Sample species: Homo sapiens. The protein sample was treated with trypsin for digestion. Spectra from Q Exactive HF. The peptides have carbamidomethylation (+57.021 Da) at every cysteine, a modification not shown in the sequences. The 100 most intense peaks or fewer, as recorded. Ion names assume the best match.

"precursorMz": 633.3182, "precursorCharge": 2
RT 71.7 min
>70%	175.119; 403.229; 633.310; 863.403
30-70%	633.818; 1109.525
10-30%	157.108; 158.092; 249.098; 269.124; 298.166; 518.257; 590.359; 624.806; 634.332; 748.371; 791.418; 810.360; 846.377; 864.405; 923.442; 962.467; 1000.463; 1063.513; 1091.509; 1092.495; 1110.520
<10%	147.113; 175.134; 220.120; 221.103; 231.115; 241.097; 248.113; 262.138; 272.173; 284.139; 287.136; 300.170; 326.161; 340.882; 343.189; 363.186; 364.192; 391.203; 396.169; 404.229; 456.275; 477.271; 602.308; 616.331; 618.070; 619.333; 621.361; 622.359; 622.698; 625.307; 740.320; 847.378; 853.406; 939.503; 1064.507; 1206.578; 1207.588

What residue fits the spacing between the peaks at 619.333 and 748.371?
The spacing comes out at 129.038. That corresponds to glutamate (E), residue mass 129.043.

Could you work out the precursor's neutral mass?
First m/z − 1.00728, then × 2: 1264.622 Da.

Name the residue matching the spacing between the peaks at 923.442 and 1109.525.
For a gap of 186.083, the match is tryptophan (W), with residue mass 186.079.

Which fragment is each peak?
{"863.403": "b6", "175.119": "y1", "403.229": "y3", "1109.525": "y8", "624.806": "precursor-NH3++", "846.377": "b6-NH3", "157.108": "y1-H2O", "923.442": "y7", "864.405": "b6 isotope", "1091.509": "b8", "1110.520": "y8 isotope", "962.467": "b7", "1063.513": "a8", "810.360": "y6", "748.371": "b5", "1092.495": "y8-NH3", "158.092": "y1-NH3", "518.257": "y4", "625.307": "precursor-NH3++ isotope", "602.308": "b4-NH3", "343.189": "b2", "847.378": "b6-NH3 isotope", "404.229": "y3 isotope", "287.136": "y2-NH3", "326.161": "b2-NH3", "300.170": "int. WI", "619.333": "b4", "272.173": "int. WI-CO", "456.275": "b3"}

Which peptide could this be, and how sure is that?
  RWIYEDVER (very high, 99%)

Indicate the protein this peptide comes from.
Calumenin (CALU, O43852), residues 103 to 111.

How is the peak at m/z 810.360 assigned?
For m/z 810.360, the assignment is y6: the last 6 residues (YEDVER), charge 1+.

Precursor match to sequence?
m/z calculated: 633.3173. Resulting error: +1.4 ppm.

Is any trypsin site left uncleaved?
It contains 1, located after R1.